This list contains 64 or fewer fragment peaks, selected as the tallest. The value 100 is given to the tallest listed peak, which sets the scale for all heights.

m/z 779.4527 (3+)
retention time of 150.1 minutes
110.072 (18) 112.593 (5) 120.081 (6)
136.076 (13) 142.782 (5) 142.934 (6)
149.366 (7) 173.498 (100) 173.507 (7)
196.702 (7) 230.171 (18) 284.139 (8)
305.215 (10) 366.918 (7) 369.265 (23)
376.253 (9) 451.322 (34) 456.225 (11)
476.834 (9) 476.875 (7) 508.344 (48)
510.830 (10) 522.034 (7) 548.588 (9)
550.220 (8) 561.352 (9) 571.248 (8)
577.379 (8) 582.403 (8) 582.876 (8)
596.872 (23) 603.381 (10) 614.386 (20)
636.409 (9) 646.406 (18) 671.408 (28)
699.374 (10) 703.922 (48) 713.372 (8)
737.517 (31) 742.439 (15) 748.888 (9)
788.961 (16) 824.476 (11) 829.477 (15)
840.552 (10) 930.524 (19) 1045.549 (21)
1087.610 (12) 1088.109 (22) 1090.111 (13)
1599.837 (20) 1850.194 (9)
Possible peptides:
#1 [+304.2071]-K[+304.2071]PWTAVDTSAYGK[+304.2071]: 99%
Formula: C89[13C]21H173N19[15N]6O29
Precursor mass error: +0.2 ppm
Bonds covered: 11 of 12
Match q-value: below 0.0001
Protein match: Cation-independent mannose-6-phosphate receptor (Igf2r, Q07113)
Organism: Mus musculus
Labelled peaks: 136.076 = imm Y, 284.139 = internal PW, 305.215 = whole tag, 369.265 = b1^2+, 451.322 = y1, 456.225 = internal PWTA, 508.344 = y2, 510.830 = b3^2+, 561.352 = b4^2+, 596.872 = b5^2+, 646.406 = b6^2+, 671.408 = y3, 703.922 = b7^2+, 737.517 = b1, 742.439 = y4, 788.961 = b9-18^2+, 824.476 = b10-18^2+, 829.477 = y5, 930.524 = y6, 1045.549 = y7, 1599.837 = y12

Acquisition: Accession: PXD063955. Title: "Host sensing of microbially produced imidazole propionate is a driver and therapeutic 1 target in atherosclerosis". Sample: Mus musculus. enzyme=trypsin. MS instrument: Orbitrap Fusion | fragmentation: HCD.